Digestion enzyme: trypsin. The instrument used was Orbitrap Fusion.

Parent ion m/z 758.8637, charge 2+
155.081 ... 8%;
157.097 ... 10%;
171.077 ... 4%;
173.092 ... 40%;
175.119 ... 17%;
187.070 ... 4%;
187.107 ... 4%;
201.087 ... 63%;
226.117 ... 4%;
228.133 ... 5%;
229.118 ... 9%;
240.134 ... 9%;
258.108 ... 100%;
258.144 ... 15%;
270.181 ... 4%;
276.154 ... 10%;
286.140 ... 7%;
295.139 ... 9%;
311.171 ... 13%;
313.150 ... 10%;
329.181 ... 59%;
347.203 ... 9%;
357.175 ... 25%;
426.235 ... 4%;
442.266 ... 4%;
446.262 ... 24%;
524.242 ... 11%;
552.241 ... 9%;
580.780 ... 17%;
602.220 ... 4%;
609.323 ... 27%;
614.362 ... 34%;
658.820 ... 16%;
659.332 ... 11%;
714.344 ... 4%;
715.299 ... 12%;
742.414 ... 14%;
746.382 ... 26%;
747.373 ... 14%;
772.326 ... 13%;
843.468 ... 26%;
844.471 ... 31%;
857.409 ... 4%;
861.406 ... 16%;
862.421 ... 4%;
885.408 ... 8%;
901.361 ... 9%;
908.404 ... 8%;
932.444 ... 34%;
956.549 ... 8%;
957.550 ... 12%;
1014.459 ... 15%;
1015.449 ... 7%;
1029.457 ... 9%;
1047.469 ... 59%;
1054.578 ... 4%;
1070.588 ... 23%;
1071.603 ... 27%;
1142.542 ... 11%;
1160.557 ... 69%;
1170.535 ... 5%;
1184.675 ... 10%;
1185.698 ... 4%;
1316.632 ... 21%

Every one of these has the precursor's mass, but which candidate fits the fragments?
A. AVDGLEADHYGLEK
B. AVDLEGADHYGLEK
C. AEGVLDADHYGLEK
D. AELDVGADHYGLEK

The answer is C. Matched ions (b and y): 8 for A, 8 for B, 16 for C and 10 for D.

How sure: 99%
Peak identities: 157.097 is int. GV, 173.092 is a2, 187.070 is int. EG, 201.087 is b2, 229.118 is int. LD, 258.108 is b3, 258.144 is y2-18, 270.181 is int. GVL, 276.154 is y2, 286.140 is int. EGV, 329.181 is a4, 357.175 is b4, 446.262 is y4, 524.242 is y9^2, 580.780 is y10^2, 609.323 is y5, 658.820 is y12^2, 714.344 is y13-18^2, 746.382 is y6, 861.406 is y7, 908.404 is b9, 932.444 is y8, 1029.457 is y9-18, 1047.469 is y9, 1142.542 is y10-18, 1160.557 is y10, 1316.632 is y12
Likely co-fragmented peptide: AATSLNLTQPAVTAR [z=2] - 175.119 is y1, 347.203 is y3, 614.362 is y6, 742.414 is y7, 843.468 is y8, 956.549 is y9, 1070.588 is y10